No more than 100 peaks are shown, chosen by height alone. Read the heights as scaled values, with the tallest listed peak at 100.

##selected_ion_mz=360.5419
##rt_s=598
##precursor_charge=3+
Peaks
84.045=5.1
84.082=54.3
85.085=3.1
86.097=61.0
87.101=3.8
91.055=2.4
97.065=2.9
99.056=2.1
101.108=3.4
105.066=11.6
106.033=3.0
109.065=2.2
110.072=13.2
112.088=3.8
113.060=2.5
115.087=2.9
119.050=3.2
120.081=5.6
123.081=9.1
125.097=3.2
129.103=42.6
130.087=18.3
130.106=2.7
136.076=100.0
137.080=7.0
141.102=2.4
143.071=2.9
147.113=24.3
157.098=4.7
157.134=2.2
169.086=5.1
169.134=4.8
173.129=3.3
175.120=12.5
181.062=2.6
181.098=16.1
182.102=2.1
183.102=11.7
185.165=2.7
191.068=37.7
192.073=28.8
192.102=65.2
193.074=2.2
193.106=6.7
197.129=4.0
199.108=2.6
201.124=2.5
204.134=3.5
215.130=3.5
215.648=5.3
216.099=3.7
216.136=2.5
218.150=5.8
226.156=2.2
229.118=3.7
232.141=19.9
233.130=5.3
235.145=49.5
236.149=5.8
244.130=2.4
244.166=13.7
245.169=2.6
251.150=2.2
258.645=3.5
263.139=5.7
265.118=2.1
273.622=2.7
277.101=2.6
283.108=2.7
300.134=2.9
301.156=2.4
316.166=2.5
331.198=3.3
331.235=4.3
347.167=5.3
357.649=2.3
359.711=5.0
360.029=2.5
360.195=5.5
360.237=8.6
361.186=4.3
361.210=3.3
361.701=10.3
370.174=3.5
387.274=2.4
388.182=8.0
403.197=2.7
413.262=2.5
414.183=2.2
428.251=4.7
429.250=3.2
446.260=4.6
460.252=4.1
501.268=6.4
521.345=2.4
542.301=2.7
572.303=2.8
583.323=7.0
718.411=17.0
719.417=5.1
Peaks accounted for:
84.082,imm. K-NH3
85.085,imm. K-NH3 isotope
86.097,imm. L/I
87.101,imm. L/I isotope
101.108,imm. K
129.103,y(1)-H2O
130.087,y(1)-NH3
130.106,y(1)-H2O isotope
136.076,imm. Y
137.080,imm. Y isotope
147.113,y(1)
201.124,y(2)-NH3
218.150,y(2)
235.145,a(2)
236.149,a(2) isotope
244.130,int(VGS)
263.139,b(2)
331.198,y(6)++
331.235,y(3)
388.182,int(GSKD)
428.251,y(4)-H2O
446.260,y(4)
718.411,y(7)
719.417,y(7) isotope
Ranked matches: {"VYVGSKDIAK": "confident, 99%"}
Modified residues: none | Monoisotopic mass: 1078.6023 Da | Error: +1.5 ppm | Explained intensity: 48% | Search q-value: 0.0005 | Protein: Small ribosomal subunit protein uS8 (rpsH, A0A0K2G9M0) | Residues: 86-95 | Species: Nitrospira moscoviensis

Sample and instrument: Sampled organism(s): Nitrospira moscoviensis. Sample details: strain: M-1; genome: NZ_CP011801.1; material: cells; medium: NOB mineral salts medium with nitrite; setting: membrane bioreactor, steady state; extract: membrane protein fraction (DDM solubilised). Proteins were subjected to digestion with trypsin. Mass spectrometer: Q Exactive.